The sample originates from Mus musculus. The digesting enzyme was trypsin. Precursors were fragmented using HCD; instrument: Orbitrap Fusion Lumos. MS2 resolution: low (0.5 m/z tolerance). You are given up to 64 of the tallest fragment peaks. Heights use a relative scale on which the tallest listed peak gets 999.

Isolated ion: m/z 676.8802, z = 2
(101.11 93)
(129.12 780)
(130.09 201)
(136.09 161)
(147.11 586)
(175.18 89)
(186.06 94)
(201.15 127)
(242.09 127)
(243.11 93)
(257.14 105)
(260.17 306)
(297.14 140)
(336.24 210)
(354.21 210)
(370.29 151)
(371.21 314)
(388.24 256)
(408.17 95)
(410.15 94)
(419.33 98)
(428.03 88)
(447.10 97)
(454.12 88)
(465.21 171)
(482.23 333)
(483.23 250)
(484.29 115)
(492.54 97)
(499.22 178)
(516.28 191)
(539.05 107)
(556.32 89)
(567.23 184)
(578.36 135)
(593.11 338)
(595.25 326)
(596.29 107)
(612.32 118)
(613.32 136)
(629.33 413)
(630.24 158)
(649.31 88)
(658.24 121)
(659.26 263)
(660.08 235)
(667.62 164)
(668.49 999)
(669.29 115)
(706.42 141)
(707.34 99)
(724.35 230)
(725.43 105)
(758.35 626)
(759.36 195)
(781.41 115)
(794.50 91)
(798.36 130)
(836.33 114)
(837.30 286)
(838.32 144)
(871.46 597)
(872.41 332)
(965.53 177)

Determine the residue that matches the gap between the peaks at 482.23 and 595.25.
The gap amounts to 113.02; the matching residue is leucine or isoleucine (L/I) at residue mass 113.08.

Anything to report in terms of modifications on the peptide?
Affirmative: cyclisation to pyroglutamate on the N-terminus.

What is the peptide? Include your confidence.
[Gln->pyro-Glu]-QGKGQLELQQLK 0.99

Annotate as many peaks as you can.
y1-H2O (129.12), y1 (147.11), y2 (260.17), b3 (297.14), b4-H2O (336.24), b4 (354.21), y3 (388.24), a5 (454.12), b5-NH3 (465.21), b5 (482.23), y4-NH3 (499.22), y4 (516.28), b6-NH3 (578.36), y10++ (593.11), b6 (595.25), b6 13C (596.29), y5-NH3 or y11-H2O++ (612.32), y5 (629.33), y5 13C (630.24), b7 (724.35), b7 13C (725.43), y6 (758.35), y6 13C (759.36), y7 (871.46), y7 13C (872.41), b9 (965.53)

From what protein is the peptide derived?
Breast cancer anti-estrogen resistance protein 1 (Bcar1, Q61140), residues 695 to 706.

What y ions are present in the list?
y1, y2, y3, y4, y5, y6, y7 and y10.

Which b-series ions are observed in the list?
b3, b4, b5, b6, b7 and b9.

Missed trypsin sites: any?
Missed cleavages: 1; C-terminal to K3.